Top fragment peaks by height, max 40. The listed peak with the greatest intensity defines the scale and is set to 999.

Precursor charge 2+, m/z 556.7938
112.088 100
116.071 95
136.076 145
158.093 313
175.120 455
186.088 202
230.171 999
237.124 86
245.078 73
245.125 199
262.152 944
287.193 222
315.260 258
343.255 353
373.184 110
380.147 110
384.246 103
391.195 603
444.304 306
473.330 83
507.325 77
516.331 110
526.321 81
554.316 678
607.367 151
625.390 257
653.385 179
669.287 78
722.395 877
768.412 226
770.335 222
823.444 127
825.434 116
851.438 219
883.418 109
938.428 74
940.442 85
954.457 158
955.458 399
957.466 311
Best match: (+229.16)-LTYN(+0.98)ESR
Chance of being right: 0.99
Modifications: a TMT 6/10/11-plex tag on the N-terminus and deamidation on N4
Mass error: +1.6 ppm
Share of listed intensity explained: 65%
Bonds covered: 6 of 6
Protein match: Scavenger receptor class B member 1 (Scarb1, Q61009)
Location: 285-291
Observed mass: 1111.573 Da
Annotation: 175.12: y1 | 262.15: y2 | 391.20: y3 | 669.29: y5 | 770.34: y6 | 343.26: b1 | 444.30: b2 | 607.37: b3 | 722.40: b4 | 851.44: b5 | 158.09: y1-NH3 | 245.13: y2-NH3 | 373.18: y3-H2O | 315.26: a1 | 823.44: a5 | 245.08: internal N(+0.98)E | 380.15: internal TYN(+0.98) | 112.09: immonium R-NH3 | 136.08: immonium Y | 230.17: whole tag

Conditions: Sample from Mus musculus. The sample: strain: C57BL/6J; material: pancreatic islets.